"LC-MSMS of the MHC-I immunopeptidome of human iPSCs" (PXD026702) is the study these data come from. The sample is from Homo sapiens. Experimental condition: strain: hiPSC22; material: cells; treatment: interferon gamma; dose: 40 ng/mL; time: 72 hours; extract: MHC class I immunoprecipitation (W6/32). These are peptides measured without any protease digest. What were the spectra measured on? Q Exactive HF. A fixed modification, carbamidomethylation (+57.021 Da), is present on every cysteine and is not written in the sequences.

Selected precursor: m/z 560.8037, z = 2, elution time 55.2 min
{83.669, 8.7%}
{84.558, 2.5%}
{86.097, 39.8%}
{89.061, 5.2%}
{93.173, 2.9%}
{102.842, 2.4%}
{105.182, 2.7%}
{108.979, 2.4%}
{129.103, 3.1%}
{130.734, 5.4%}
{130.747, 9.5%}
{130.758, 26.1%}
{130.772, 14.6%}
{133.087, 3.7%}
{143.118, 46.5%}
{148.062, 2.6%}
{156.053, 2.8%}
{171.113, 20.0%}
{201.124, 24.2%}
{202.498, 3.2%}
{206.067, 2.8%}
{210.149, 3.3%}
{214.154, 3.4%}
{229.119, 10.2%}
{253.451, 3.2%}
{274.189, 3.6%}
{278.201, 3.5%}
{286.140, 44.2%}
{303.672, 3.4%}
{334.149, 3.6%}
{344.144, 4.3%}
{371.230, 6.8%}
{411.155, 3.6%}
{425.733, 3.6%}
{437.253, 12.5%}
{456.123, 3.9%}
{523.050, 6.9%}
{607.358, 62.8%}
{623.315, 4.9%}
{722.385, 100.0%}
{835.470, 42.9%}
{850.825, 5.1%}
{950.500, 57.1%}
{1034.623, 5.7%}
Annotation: 274.189 (y2 +RV), 437.253 (y3 +Y), 607.358 (y5 +GI), 722.385 (y6 +D), 835.470 (y7 +I), 950.500 (y8 +D), 171.113 (b2 +GL), 286.140 (b3 +D), 143.118 (a2), 201.124 (int LD-CO), 229.119 (int LD), 344.144 (int DID), 86.097 (immonium L/I)
Call: GLDIDGIYRV (confidence 0.99)
Mods: none; Chemical formula: C50H81N13O16; Monoisotopic mass: 1119.5924 Da; Precursor error: +0.4 ppm; Matched intensity: 74%; Bond coverage: 6 of 9; Protein match: Rho GTPase-activating protein 12 (ARHGAP12, Q8IWW6); Residues: 684-693; Organism: Homo sapiens; Neutral mass: 1119.593 Da